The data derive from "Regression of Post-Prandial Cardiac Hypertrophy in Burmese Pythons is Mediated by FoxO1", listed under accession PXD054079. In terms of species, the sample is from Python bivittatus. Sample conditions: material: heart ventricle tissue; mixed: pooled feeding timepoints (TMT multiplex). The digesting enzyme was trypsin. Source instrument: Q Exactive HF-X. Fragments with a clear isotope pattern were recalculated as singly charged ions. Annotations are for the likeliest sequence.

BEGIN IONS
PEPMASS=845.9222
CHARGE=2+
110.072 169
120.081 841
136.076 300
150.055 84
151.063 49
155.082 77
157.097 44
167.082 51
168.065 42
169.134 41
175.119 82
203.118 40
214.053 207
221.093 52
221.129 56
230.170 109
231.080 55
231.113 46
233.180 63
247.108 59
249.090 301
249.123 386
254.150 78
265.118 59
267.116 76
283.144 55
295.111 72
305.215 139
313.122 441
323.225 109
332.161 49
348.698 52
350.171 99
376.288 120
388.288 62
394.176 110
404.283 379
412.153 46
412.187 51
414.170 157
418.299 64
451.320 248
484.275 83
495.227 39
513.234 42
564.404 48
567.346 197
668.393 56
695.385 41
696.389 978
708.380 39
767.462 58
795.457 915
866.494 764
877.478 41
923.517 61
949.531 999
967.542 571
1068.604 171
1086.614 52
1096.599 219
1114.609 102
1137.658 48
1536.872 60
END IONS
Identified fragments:
120.081	immonium F
136.076	immonium Y
231.080	internal TM(ox)-H2O
247.108	internal YT-H2O
249.090	internal TM(ox)
249.123	y2-CH4SO
265.118	internal YT
295.111	y2-H2O
305.215	whole tag
313.122	y2
350.171	y3-CH4SO
376.288	a1
394.176	internal TFY-H2O
404.283	b1
412.153	internal YTM(ox)
412.187	internal TFY
414.170	y3
513.234	y4-CH4SO
567.346	b2
668.393	a3
696.389	b3
767.462	a4
795.457	b4
866.494	b5
949.531	b6-H2O
967.542	b6
1086.614	a7
1096.599	b7-H2O
1114.609	b7
Likeliest peptide: (tmtpro)-VYEVATFYTM(ox)F (confidence 99%)
PTMs: a TMTpro tag on the N-terminus and oxidation on M10
Precursor mass error: +0.8 ppm
Share of listed intensity explained: 76%
Backbone bonds with an ion: 9 of 10
Observed mass: 1689.830 Da
Order not shown by the fragments: M10-F11